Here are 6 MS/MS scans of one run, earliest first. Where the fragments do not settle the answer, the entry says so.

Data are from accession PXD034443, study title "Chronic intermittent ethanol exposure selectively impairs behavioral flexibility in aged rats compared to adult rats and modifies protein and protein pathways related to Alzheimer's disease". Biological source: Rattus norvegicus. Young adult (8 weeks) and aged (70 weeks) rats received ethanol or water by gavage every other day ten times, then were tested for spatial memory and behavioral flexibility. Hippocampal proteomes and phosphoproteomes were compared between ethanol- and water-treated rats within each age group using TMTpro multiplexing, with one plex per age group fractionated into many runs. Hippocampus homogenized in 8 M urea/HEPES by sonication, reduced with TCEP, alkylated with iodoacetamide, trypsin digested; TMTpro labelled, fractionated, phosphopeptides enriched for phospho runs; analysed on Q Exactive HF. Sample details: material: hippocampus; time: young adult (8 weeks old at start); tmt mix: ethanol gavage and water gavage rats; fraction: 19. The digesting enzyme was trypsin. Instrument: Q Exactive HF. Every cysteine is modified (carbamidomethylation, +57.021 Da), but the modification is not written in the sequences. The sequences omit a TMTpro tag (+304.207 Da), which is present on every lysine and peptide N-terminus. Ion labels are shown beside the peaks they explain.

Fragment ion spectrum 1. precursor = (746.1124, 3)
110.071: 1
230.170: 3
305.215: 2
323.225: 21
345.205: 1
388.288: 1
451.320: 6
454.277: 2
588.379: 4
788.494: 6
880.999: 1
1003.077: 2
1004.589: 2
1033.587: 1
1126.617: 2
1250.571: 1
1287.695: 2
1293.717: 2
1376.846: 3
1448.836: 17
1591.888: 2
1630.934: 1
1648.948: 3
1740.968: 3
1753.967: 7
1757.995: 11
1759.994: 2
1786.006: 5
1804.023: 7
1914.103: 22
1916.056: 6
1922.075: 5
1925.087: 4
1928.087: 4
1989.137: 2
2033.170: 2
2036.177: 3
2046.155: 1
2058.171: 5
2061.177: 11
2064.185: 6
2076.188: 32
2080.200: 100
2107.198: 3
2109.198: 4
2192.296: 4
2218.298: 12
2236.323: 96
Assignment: unassigned

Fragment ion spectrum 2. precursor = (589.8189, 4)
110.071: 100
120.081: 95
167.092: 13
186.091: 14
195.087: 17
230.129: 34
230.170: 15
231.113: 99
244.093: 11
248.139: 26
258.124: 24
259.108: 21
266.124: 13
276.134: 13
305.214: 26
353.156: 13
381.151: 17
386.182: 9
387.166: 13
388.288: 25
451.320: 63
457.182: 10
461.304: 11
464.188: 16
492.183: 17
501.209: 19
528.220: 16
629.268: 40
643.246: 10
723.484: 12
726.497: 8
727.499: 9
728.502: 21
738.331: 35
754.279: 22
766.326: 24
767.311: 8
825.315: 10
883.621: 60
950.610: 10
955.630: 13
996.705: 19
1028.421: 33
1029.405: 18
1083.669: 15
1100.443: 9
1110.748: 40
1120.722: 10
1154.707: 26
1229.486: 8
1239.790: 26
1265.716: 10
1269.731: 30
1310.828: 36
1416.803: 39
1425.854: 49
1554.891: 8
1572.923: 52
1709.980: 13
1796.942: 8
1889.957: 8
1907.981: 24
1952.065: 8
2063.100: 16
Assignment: not identified

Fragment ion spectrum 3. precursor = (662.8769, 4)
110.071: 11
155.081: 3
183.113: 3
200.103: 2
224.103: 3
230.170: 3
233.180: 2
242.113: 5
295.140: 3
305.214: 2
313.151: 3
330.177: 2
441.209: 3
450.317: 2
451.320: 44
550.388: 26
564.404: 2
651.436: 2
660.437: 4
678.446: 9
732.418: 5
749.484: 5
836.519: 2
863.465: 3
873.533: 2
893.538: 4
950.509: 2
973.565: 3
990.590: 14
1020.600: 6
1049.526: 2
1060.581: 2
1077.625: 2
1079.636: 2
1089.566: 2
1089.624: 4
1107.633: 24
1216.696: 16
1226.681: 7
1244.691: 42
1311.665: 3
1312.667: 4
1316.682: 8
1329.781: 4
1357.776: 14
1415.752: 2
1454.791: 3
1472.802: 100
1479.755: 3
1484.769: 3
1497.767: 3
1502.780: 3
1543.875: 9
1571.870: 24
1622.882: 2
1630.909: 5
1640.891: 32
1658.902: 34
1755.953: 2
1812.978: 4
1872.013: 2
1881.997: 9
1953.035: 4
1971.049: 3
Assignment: no confident match

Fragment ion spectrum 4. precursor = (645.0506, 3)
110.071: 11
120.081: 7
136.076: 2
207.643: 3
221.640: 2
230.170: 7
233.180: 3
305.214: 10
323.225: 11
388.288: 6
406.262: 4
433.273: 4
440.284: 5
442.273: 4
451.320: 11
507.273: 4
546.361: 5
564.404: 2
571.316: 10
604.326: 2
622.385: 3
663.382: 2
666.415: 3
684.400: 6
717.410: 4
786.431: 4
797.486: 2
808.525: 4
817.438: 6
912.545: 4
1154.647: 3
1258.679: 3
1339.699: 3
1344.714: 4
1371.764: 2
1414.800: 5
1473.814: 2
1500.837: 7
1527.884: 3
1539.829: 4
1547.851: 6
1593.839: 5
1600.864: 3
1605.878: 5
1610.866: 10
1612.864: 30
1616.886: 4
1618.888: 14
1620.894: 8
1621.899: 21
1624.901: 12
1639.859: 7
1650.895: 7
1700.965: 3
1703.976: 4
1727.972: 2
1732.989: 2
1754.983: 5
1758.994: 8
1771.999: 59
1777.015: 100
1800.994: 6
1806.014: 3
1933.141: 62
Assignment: none found

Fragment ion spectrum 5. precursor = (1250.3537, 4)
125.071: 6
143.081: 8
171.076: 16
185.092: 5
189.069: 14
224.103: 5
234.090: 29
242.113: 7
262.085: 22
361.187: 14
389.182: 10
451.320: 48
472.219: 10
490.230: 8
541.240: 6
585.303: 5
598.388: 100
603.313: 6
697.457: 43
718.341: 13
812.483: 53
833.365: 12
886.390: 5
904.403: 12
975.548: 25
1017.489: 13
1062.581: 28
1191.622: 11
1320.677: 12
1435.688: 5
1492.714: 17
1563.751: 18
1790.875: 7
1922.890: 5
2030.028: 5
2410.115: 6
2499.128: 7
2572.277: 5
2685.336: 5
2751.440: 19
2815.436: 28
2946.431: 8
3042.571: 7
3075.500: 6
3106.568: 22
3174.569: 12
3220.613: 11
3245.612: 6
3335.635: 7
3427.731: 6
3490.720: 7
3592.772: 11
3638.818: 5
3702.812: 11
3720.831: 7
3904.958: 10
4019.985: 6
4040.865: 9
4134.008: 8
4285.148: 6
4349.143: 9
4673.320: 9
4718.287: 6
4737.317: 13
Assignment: no confident match

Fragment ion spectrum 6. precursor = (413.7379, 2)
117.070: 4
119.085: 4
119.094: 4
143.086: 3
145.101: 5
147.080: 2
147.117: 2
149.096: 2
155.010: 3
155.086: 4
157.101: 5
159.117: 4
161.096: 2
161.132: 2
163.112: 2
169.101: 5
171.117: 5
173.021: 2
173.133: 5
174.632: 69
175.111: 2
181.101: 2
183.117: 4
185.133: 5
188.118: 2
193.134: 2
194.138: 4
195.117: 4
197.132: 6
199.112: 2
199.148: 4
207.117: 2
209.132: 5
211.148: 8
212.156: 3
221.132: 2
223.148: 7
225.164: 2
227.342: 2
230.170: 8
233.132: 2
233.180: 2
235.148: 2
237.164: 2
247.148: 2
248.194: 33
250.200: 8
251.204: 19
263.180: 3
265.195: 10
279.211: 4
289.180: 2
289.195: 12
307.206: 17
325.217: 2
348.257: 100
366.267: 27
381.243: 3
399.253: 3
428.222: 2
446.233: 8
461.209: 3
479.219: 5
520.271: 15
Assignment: unknown